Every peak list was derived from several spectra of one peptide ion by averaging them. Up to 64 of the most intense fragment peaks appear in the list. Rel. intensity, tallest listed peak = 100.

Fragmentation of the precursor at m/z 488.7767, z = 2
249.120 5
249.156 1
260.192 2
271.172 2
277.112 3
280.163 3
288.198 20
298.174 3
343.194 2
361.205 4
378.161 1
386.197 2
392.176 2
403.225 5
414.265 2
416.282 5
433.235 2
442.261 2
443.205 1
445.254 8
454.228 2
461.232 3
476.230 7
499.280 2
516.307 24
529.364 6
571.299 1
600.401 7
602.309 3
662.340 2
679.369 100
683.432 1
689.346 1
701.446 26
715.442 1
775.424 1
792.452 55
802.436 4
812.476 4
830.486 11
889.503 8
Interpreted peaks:
mz,ion
288.198,y2
403.225,y3
516.307,y4
679.369,y5
792.452,y6
889.503,y7
445.254,y7++
298.174,b3
461.232,b4
689.346,b6
802.436,b7
271.172,y2-NH3
386.197,y3-NH3
499.280,y4-NH3
662.340,y5-NH3
775.424,y6-NH3
280.163,b3-H2O
433.235,a4
392.176,internal YLD
602.309,internal PIYLD
Sequence: SPIYLDLR
Conf.: 0.99
Not ruled out: none found
Modifications: none
Chemical formula: C45H73N11O13
Theoretical neutral mass: 975.5389 Da
Bonds covered: 7 of 7
Order not shown by the fragments: none

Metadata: Species: Zea mays. The fragments were produced by CID.